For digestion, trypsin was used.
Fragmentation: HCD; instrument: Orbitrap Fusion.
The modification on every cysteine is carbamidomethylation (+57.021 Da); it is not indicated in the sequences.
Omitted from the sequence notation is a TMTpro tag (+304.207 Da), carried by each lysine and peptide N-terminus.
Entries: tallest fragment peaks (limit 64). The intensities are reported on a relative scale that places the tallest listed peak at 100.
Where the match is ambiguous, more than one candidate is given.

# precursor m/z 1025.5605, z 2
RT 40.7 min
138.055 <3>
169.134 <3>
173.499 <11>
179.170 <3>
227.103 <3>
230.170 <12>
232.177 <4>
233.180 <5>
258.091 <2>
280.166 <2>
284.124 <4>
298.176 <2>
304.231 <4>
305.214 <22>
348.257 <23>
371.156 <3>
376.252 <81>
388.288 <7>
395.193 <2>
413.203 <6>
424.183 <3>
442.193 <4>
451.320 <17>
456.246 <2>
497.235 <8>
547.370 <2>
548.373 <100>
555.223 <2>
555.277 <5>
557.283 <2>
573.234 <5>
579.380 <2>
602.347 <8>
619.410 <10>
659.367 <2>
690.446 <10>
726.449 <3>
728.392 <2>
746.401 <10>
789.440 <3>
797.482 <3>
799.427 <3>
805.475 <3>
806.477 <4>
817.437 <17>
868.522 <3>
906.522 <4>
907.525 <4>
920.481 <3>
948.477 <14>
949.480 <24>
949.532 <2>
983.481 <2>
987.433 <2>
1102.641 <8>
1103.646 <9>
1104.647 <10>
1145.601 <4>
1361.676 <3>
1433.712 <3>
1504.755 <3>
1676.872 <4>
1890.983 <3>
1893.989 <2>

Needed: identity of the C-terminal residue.
Lysine, K.

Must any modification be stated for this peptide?
None.

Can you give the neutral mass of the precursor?
2049.106 Da, found by subtracting 1.00728 from the m/z and multiplying the difference by 2.

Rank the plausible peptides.
* APEGSAMPVTDAAPK, 0.99

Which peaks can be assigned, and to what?
PE internal = 227.103, PVT-H2O internal = 280.166, PEG internal = 284.124, PVT internal = 298.176, tag ion = 305.214, a(1)+ = 348.257, PEGS internal = 371.156, b(1)+ = 376.252, PVTD internal = 413.203, PEGSA internal = 442.193, y(1)+ = 451.320, y(2)+ = 548.373, PVTDAA internal = 555.277, PEGSAM internal = 573.234, b(3)+ = 602.347, y(3)+ = 619.410, b(4)+ = 659.367, y(4)+ = 690.446, b(5)-H2O+ = 728.392, b(5)+ = 746.401, a(6)+ = 789.440, b(6)-H2O+ = 799.427, y(5)+ = 805.475, b(6)+ = 817.437, y(6)+ = 906.522, y(6)+ isotope = 907.525, a(7)+ = 920.481, b(7)+ = 948.477, y(8)+ = 1102.641, y(8)+ isotope = 1103.646, y(8)+ 2nd isotope = 1104.647

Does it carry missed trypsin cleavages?
It has none.

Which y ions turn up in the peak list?
y1, y2, y3, y4, y5, y6 and y8.

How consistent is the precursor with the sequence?
Expected m/z 1025.5604; deviation +0.1 ppm.